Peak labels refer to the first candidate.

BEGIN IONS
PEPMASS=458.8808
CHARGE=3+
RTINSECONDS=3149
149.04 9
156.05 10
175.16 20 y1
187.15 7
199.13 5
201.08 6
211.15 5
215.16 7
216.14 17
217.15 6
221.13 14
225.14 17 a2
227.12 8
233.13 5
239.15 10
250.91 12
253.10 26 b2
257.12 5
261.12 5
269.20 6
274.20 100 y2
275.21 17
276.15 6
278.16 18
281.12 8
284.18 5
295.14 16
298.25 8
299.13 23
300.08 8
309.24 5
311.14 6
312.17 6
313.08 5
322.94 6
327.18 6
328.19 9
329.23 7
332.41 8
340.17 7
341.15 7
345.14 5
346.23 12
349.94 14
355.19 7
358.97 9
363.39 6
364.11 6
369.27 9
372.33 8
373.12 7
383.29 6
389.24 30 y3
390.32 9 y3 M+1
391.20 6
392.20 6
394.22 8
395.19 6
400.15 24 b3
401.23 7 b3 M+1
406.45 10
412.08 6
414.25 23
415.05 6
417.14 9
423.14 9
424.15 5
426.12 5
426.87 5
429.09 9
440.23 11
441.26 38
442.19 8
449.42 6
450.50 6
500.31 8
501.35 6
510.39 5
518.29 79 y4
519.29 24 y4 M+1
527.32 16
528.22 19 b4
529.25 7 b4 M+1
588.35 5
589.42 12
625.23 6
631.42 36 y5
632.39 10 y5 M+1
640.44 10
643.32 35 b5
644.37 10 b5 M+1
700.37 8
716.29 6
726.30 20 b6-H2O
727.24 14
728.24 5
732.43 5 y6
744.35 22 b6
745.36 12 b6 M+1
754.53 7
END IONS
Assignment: DHFQDTLEDVR
Conf.: 99%
Elemental formula: C58H87N17O22 | Mass error: -0.4 ppm | Explained intensity: 42% | Cleavages seen: 9 of 10 | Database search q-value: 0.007 | Stretches of unproven order: D1-H2

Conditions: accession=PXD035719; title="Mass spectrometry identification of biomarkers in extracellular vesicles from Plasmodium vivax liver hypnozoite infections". The sample: material: plasma extracellular vesicles. The digest was prepared with trypsin. Instrument: Orbitrap Fusion Lumos; fragmentation: HCD. Low-resolution MS/MS; allow 0.5 m/z on fragment masses.